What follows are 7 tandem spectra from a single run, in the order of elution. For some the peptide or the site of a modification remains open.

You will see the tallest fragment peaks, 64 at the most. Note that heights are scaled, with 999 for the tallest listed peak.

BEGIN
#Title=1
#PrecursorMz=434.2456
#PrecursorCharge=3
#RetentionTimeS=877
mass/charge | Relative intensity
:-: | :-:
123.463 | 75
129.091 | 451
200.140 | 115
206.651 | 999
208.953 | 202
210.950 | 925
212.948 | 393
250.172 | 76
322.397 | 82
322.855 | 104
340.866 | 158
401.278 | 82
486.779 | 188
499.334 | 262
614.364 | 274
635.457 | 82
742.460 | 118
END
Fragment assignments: y4 at 499.334, y4^2 at 250.172, y5 at 614.364, y6 at 742.460, y8^2 at 486.779
Peptide: TNLTEKDVRPK, highly likely
Theoretical neutral mass: 1299.7147 Da
Intensity explained: 20%
Backbone bonds with an ion: 4 of 10
Source protein: tRNA-splicing ligase RtcB (rtcB, Q8U0H4)
Species: Pyrococcus furiosus

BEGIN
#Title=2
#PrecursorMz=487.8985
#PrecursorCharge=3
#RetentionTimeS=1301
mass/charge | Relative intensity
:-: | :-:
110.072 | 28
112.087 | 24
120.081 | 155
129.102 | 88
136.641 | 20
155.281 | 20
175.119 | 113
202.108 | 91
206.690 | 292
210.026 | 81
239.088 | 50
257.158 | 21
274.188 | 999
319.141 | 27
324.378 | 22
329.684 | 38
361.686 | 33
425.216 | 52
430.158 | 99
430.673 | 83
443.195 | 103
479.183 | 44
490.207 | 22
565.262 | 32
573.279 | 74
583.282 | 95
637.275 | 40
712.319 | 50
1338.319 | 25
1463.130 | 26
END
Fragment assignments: y1 at 175.119, y3 at 425.216, y5 at 583.282, y6 at 712.319, b5 at 637.275, b5^2 at 319.141, y5-H2O at 565.262, b5-CH4SO at 573.279, immonium R-NH3 at 112.087, immonium F at 120.081
Peptide: FARM(ox)DLESASYR, highly likely
Theoretical neutral mass: 1460.6718 Da
Intensity explained: 23%
Backbone bonds with an ion: 5 of 11
Source protein: non-specific serine/threonine protein kinase (PFDSM3638_01835, A0A5C0XTL3)
Species: Pyrococcus furiosus

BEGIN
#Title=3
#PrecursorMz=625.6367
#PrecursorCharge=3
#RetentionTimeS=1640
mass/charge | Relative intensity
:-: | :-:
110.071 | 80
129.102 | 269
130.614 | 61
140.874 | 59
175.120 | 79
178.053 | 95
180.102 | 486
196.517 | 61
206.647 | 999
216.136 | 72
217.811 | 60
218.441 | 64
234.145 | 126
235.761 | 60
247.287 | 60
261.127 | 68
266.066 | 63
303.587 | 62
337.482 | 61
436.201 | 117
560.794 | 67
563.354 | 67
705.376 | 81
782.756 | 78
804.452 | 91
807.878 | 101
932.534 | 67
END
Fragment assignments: y2 at 234.145, y4 at 436.201, y7 at 705.376, y8 at 804.452, y9 at 932.534, y15^2 at 807.878, b2 at 261.127, y1-H2O at 129.102, y2-H2O at 216.136
Peptide: IM(ox)SEDFGM(ox)KVVAVSDSK, highly likely
Theoretical neutral mass: 1873.8802 Da
Intensity explained: 28%
Backbone bonds with an ion: 6 of 16
Source protein: Glutamate dehydrogenase (gdhA, P80319)
Species: Pyrococcus furiosus

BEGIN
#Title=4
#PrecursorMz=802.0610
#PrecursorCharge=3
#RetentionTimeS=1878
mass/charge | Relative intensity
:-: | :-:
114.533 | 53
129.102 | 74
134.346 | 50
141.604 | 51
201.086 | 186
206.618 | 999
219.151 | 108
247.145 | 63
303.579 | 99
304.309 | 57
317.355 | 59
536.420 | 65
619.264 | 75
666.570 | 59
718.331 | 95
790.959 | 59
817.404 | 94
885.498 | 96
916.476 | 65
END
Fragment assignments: y6 at 718.331, y7 at 817.404, y8 at 916.476, b2 at 201.086, b6 at 619.264, y1-H2O at 129.102
Peptide: EAVATM(ox)KDNNIDGLVVVDENNK, about even

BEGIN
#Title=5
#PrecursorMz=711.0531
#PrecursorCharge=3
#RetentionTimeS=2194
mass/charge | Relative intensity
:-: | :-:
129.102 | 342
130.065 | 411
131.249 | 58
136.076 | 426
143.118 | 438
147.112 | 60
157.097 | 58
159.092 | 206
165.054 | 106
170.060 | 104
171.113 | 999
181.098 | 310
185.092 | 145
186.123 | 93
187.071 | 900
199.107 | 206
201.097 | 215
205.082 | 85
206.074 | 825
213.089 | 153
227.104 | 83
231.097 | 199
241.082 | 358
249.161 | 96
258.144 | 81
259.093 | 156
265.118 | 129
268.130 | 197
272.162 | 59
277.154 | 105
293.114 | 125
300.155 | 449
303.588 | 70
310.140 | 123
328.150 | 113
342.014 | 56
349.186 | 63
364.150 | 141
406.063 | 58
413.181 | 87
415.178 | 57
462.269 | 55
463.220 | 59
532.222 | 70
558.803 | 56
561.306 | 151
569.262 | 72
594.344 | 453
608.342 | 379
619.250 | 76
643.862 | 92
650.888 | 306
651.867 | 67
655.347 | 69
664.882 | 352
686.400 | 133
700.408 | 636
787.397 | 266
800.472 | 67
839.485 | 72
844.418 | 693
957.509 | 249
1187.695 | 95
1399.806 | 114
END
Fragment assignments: y2 at 205.082, y5 at 532.222, y6 at 619.250, b3 at 349.186, b4 at 462.269, b10^2 at 558.803, b11^2 at 608.342, b12^2 at 664.882, b13 at 1399.806, b13^2 at 700.408, b15^2 at 800.472, y2-H2O at 187.071, PTE-H2O internal at 310.140, PTE internal at 328.150, SPTE internal at 415.178, immonium Y at 136.076
Peptide: YGKIVIRGDNVLAISPTEEG, highly likely
Theoretical neutral mass: 2130.1321 Da
Intensity explained: 26%
Backbone bonds with an ion: 9 of 19
Source protein: Putative snRNP Sm-like protein (PF1542, Q8U0P4)
Species: Pyrococcus furiosus
Probable second peptide in the scan: VAEYLGPEWVEK (2+, m/z 710.36): y1 at 147.112, b2 at 171.113, b3 at 300.155, b4 at 463.220, y6 at 787.397, y7 at 844.418

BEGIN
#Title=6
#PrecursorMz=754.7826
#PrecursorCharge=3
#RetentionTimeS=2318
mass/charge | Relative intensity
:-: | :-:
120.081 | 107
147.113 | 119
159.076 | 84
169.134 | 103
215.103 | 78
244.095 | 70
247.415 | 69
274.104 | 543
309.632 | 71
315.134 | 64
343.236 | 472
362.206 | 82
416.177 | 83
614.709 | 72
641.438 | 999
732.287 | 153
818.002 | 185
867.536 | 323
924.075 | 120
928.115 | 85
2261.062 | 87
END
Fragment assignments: y1 at 147.113, y3 at 343.236, y14^2 at 818.002, y15^2 at 867.536, y16^2 at 924.075, b2 at 159.076, b3 at 274.104, b5 at 416.177
Peptide: TGDAAIVILRPM(ox)KPVVLEPVK, highly likely
Theoretical neutral mass: 2261.3181 Da
Intensity explained: 49%
Backbone bonds with an ion: 7 of 20

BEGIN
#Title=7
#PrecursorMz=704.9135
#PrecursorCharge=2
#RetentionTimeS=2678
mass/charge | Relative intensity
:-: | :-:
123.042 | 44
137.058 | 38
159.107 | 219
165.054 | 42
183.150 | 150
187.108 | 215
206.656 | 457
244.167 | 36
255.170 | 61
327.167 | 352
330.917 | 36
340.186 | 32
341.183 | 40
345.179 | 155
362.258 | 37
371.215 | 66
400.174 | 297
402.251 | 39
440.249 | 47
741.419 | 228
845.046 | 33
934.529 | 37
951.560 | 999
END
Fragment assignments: y3 at 402.251, y6 at 741.419, y6^2 at 371.215, y8 at 951.560, b2 at 187.108, b4 at 345.179, y8-NH3 at 934.529, b4-H2O at 327.167, b5-H2O at 440.249, PIE internal at 340.186
Peptide: SVTGIPIPIEINR, highly likely
Theoretical neutral mass: 1407.8086 Da
Intensity explained: 59%
Backbone bonds with an ion: 5 of 12
Source protein: Oxidative cyclase (PF0041, Q8U4N9)
Species: Pyrococcus furiosus

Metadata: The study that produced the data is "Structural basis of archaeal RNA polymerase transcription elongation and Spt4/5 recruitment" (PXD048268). The sample was prepared from Pyrococcus furiosus. Recorded for this sample: strain: HisOnly; material: His-tag affinity eluate from cell lysate; genotype: plasmid expressing 6xHis-tag only; treatment: pulldown bait: His-tag only (control); time: 12 hours growth; medium: half-strength SME with yeast extract, peptone, pyruvate; setting: 95 °C, anaerobic. The proteins underwent trypsin digestion. MS/MS acquired on Q Exactive HF.